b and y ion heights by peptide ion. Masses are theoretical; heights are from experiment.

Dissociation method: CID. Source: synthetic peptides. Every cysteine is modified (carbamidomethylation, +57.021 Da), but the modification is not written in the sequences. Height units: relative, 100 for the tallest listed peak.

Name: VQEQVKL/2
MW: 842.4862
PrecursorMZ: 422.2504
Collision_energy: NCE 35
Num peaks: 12
132.102 8 y1
228.134 41 b2
260.197 21 y2
357.177 34 b3
359.265 7 y3
372.716 15 y6(2+)
485.235 6 b4
487.324 9 y4
584.304 38 b5
616.366 100 y5
712.399 24 b6
744.425 11 y6

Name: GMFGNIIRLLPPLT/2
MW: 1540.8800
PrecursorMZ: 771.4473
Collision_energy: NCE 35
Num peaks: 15
330.202 3 y3
427.255 73 y4
540.339 1 y5
606.850 3 b11(2+)
620.286 1 b6
655.376 8 b12(2+)
711.918 26 b13(2+)
733.370 1 b7
742.937 16 y13(2+)
809.524 2 y7
889.471 1 b8
922.608 2 y8
1002.555 3 b9
1115.639 100 b10
1309.745 2 b12

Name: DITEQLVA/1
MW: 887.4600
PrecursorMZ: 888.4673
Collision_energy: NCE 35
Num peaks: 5
587.267 3 b5
660.356 1 y6
700.351 29 b6
773.440 1 y7
799.420 100 b7